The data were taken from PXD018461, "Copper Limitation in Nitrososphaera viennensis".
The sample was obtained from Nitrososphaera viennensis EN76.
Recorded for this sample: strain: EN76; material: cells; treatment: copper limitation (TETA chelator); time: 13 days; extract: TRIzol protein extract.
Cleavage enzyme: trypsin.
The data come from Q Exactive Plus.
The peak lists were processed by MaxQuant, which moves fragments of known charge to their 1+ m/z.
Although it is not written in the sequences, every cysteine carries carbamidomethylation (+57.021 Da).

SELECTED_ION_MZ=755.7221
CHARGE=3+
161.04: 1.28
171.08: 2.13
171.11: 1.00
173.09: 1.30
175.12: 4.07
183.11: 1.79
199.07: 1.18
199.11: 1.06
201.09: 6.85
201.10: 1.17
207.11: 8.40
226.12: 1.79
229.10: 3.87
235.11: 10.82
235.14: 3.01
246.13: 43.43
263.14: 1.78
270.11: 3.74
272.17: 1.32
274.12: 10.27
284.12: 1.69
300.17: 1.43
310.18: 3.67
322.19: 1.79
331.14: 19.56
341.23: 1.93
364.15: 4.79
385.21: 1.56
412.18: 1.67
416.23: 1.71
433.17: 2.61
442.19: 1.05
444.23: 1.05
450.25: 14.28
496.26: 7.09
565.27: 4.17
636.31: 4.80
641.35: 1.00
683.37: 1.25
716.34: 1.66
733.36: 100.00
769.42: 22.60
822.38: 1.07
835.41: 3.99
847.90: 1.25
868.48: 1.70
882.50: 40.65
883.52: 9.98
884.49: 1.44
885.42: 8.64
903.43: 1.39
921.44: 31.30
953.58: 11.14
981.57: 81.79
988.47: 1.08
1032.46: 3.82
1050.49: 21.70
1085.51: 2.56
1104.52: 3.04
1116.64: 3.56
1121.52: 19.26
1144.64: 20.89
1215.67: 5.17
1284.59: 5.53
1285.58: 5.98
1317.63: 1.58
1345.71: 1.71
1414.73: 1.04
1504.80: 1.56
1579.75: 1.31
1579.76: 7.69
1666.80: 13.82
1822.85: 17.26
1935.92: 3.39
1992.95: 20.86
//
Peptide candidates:
#1 LARPTTELVYAESTPADQFR (99%)
PTMs: none
Calculated monoisotopic mass: 2264.1437 Da
Share of listed intensity explained: 66%
Bonds covered: 13 of 19
Species: Nitrososphaera viennensis
Order not shown by the fragments: L1-R3, P4-E7, S13-T14
Annotation: internal PT-CO 171.11, internal AE-CO 173.09, y1 175.12, internal PT 199.11, internal AE 201.09, internal YA-CO 207.11, internal YA 235.11, internal VY-CO 235.14, internal VY 263.14, internal PAD 284.12, y2 322.19, b3 341.23, internal YAE 364.15, b7++ 385.21, internal PADQ 412.18, y3 450.25, y4 565.27, y5 636.31, internal PTTELV 641.35, y6-NH3 716.34, y6 733.36, b7 769.42, b8 882.50, y8-H2O 903.43, y8 921.44, a9 953.58, b9 981.57, y9 1050.49, a10 1116.64, y10 1121.52, b10 1144.64, b11 1215.67, y11 1284.59, b13-NH3 1414.73